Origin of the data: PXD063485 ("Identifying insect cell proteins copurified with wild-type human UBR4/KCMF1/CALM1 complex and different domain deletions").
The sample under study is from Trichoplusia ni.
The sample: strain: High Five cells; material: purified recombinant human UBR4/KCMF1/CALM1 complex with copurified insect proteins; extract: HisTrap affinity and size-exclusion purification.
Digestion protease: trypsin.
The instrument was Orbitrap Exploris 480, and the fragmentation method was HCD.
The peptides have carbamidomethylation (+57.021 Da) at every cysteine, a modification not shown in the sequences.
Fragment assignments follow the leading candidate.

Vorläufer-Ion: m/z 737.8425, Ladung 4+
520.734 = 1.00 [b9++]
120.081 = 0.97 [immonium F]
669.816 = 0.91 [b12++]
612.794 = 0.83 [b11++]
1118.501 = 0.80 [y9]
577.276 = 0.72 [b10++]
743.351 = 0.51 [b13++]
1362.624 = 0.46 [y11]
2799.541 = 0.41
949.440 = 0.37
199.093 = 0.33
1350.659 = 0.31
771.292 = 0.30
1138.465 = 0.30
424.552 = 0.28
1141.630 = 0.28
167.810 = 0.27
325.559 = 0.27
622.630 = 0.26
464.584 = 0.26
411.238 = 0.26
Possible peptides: {"HDLNRASMDLANFTPFPDEWTVEDK": "probable, 90%"}
PTMs: none
Monoisotopic mass: 2947.3447 Da
Share of listed intensity explained: 61%
Backbone bonds with an ion: 7 of 24
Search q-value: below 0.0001
From protein: REST corepressor 3 isoform X1 (LOC113495715, A0A7E5VQ39)
Protein's organism: Trichoplusia ni
Measured neutral mass: 2947.341 Da
Residues the ladder does not order: H1-D9, P15-F16, P17-K25